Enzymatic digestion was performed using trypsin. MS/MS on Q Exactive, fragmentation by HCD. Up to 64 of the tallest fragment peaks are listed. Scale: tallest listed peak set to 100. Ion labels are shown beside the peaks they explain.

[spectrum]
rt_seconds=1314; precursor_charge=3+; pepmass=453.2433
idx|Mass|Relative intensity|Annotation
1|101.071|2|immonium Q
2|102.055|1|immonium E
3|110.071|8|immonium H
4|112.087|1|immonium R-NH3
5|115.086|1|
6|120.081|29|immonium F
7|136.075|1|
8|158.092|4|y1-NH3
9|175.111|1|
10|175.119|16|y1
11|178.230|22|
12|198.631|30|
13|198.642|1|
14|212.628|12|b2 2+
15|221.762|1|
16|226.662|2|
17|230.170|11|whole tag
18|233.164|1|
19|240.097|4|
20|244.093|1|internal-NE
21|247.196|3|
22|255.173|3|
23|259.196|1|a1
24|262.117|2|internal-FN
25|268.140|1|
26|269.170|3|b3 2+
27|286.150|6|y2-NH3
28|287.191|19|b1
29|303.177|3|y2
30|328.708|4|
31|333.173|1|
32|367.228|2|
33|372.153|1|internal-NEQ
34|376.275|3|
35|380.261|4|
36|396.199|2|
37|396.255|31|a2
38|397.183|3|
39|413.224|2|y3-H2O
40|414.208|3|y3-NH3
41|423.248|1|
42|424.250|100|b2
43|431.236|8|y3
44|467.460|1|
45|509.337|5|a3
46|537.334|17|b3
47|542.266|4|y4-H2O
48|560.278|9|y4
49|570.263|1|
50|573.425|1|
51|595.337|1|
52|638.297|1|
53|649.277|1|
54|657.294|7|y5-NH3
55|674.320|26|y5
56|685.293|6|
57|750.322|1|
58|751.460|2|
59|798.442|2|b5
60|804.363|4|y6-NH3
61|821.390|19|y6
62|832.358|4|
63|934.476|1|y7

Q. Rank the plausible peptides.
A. (tmt)-GHLFNEQQR
Est. probability: 99%